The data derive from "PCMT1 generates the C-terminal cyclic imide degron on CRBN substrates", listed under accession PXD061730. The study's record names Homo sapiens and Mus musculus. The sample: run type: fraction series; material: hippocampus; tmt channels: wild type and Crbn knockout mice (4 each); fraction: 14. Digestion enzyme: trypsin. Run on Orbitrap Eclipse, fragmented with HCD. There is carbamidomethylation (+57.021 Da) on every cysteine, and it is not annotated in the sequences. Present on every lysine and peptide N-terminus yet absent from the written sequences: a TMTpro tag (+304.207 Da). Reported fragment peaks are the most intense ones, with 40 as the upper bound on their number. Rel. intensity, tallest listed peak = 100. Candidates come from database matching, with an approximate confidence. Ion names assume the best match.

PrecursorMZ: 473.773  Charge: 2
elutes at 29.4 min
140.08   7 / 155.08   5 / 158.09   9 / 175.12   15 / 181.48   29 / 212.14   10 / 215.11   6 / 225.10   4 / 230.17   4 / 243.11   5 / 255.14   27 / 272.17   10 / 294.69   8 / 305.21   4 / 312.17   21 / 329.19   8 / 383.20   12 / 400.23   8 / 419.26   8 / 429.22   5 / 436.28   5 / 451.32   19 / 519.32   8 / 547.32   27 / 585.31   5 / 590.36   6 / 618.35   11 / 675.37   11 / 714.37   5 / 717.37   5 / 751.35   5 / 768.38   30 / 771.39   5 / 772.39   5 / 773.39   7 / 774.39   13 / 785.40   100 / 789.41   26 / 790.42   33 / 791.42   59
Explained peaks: 175.12 -> y1 +R | 272.17 -> y2 +P | 329.19 -> y3 +G | 400.23 -> y4 +A | 585.31 -> y6 +GQ | 419.26 -> b2 +GG | 547.32 -> b3 +Q | 618.35 -> b4 +A | 675.37 -> b5 +G | 158.09 -> y1-NH3 | 255.14 -> y2-NH3 | 312.17 -> y3-NH3 | 383.20 -> y4-NH3 | 519.32 -> a3 | 590.36 -> a4 | 305.21 -> intact tag
Best match: GGQAGPR
Conf.: 99%
Modified residues: only the fixed ones
Chemical formula: C33[13C]7H68N12[15N]2O12
Theoretical neutral mass: 945.5317 Da
Backbone bonds with an ion: 6 of 6
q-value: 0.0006
Residues whose order the peaks leave open: none